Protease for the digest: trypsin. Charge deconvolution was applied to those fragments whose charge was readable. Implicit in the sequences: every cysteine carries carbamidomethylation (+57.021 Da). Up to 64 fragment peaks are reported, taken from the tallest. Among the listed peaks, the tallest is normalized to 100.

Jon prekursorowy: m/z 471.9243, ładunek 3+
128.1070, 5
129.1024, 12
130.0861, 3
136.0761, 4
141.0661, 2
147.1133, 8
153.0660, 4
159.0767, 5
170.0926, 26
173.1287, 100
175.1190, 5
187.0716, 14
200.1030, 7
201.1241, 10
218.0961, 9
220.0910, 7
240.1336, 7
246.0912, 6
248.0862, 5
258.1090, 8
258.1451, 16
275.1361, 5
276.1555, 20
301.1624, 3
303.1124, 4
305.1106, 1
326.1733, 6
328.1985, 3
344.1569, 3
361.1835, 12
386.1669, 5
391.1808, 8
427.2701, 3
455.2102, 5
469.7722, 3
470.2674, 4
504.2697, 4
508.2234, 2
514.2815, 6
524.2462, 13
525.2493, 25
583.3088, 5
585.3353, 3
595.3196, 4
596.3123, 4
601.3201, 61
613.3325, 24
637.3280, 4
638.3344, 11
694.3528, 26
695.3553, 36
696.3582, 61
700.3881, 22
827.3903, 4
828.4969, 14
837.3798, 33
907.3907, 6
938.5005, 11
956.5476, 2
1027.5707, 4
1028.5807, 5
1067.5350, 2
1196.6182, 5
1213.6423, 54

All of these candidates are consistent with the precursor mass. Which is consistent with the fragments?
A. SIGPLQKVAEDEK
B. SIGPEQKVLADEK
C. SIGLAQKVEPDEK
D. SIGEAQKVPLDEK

D, i.e. SIGEAQKVPLDEK.

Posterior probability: 0.99
Peak annotations: 147.1133 = y1+, 276.1555 = y2+, 391.1808 = y3+, 504.2697 = y4+, 601.3201 = y5+, 301.1624 = y5++, 700.3881 = y6+, 828.4969 = y7+, 956.5476 = y8+, 1027.5707 = y9+, 1213.6423 = y11+, 201.1241 = b2+, 258.1451 = b3+, 129.1024 = y1-H2O+, 130.0861 = y1-NH3+, 583.3088 = y5-H2O+, 469.7722 = y8-H2O++, 470.2674 = y8-NH3++, 1196.6182 = y11-NH3+, 240.1336 = b3-H2O+, 696.3582 = b7-H2O+, 173.1287 = a2+, 159.0767 = GE-CO internal, 187.0716 = GE internal, 200.1030 = AQ internal, 258.1090 = GEA internal, 326.1733 = PLD internal, 328.1985 = AQK internal, 386.1669 = GEAQ internal, 427.2701 = AQKV internal